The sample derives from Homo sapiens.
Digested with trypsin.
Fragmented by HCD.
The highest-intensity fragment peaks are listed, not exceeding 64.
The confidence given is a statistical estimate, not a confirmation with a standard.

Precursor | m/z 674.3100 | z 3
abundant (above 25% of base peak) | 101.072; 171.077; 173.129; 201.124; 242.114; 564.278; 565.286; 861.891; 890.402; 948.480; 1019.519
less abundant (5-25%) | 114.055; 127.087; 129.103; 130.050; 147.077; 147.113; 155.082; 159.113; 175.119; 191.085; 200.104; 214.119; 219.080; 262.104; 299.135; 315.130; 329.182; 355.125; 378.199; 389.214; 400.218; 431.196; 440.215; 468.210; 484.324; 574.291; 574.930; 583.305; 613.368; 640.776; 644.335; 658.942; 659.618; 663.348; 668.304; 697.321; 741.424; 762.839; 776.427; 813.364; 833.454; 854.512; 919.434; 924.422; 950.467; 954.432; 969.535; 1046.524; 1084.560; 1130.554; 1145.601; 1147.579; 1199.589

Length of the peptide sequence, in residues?
Residues: 18.

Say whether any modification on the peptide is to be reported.
Yes, the peptide bears acetylation on the N-terminus, carbamidomethylation on C15 and carbamidomethylation on C16.

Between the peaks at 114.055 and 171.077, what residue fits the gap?
It works out to 57.022, which fits glycine (G) (residue mass 57.021).

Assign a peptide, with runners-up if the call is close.
(+42.01)-AGAGPTMLLREENGC(+57.02)C(+57.02)SR - 90%

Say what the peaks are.
mz,ion
114.055,b1
171.077,b2
175.119,y1
214.119,a3
242.114,b3
299.135,b4
640.776,y10++
668.304,precursor-H2O+++
697.321,y11++
762.839,y12++
813.364,y13++
861.891,y14++
890.402,y15++
954.432,y17++

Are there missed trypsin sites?
The count is 1, after R10.

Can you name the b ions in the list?
b1, b2, b3 and b4.

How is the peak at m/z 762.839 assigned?
m/z 762.839 is identified as y12++, representing the last 12 residues (MLLREENGCCSR), charge 2+.